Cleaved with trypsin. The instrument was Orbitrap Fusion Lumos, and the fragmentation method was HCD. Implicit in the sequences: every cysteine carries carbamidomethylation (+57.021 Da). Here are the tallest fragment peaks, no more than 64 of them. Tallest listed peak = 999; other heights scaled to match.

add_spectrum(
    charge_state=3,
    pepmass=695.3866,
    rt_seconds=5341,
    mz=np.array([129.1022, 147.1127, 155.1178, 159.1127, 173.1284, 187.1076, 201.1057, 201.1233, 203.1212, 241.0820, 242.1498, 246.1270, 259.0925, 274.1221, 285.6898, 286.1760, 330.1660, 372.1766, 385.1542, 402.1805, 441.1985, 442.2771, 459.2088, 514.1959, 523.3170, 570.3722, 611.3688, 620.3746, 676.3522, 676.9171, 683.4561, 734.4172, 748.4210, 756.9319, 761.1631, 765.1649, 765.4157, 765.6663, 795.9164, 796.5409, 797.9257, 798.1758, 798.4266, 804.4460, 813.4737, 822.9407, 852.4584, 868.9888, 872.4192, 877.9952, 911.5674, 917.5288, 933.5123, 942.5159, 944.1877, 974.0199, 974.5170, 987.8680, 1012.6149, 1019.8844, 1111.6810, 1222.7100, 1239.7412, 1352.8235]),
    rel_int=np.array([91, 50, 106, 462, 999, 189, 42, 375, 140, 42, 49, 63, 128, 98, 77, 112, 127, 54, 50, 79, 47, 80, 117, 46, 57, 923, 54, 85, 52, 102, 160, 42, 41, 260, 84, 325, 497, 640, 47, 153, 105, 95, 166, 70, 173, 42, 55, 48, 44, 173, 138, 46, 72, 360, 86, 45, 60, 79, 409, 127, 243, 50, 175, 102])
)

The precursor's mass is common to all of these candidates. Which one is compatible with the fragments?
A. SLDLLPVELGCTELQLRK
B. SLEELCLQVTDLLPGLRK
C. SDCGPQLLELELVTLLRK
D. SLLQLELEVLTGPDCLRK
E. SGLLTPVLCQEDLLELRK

Selected: B, SLEELCLQVTDLLPGLRK.

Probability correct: 99%
Peaks accounted for:
| m/z | ion |
|---|---|
| 147.11 | y1 |
| 570.37 | y5 |
| 285.69 | y5^2+ |
| 683.46 | y6 |
| 796.54 | y7 |
| 911.57 | y8 |
| 1012.61 | y9 |
| 1111.68 | y10 |
| 1239.74 | y11 |
| 620.37 | y11^2+ |
| 1352.82 | y12 |
| 676.92 | y12^2+ |
| 756.93 | y13^2+ |
| 813.47 | y14^2+ |
| 878.00 | y15^2+ |
| 942.52 | y16^2+ |
| 201.12 | b2 |
| 330.17 | b3 |
| 459.21 | b4 |
| 129.10 | y1-H2O |
| 1222.71 | y11-NH3 |
| 611.37 | y11-H2O^2+ |
| 748.42 | y13-NH3^2+ |
| 868.99 | y15-H2O^2+ |
| 933.51 | y16-H2O^2+ |
| 441.20 | b4-H2O |
| 173.13 | a2 |
| 241.08 | int(EE-H2O) |
| 242.15 | int(LQ) |
| 246.13 | int(LC-CO) |
| 259.09 | int(EE) |
| 274.12 | int(LC) |
| 372.18 | int(LEE) |
| 402.18 | int(CLQ) |